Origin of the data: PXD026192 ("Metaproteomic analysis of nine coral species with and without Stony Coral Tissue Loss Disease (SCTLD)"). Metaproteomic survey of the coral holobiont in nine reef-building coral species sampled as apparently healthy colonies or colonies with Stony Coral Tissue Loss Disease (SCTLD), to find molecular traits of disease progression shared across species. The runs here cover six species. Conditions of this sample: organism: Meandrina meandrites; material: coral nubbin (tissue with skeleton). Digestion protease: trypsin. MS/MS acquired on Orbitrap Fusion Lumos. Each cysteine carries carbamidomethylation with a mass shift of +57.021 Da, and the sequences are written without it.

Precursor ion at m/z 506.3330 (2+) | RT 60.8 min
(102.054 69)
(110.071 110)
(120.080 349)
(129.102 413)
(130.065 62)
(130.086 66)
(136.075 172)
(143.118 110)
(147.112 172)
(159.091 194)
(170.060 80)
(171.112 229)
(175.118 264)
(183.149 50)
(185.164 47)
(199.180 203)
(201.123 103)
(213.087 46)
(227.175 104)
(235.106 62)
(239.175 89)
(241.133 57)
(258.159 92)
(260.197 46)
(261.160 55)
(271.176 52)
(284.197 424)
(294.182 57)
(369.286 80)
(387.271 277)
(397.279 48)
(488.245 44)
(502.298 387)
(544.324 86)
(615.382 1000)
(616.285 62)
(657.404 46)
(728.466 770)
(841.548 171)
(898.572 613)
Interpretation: LGLLLDVLR
Confidence: very strong, 99%
PTMs: none; Elemental formula: C47H86N12O12; Calculated monoisotopic mass: 1010.6488 Da; Matched intensity: 64%; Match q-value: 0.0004; Precursor neutral mass: 1010.651 Da
Assigned peaks:
m/z 615.382: y5
m/z 728.466: y6
m/z 898.572: y8
m/z 284.197: b3
m/z 502.298: y4
m/z 387.271: y3
m/z 175.118: y1
m/z 171.112: b2
m/z 199.180: internal-LL-28
m/z 841.548: y7
m/z 143.118: a2
m/z 227.175: internal-LL
m/z 369.286: a4
m/z 271.176: y2-17
m/z 397.279: b4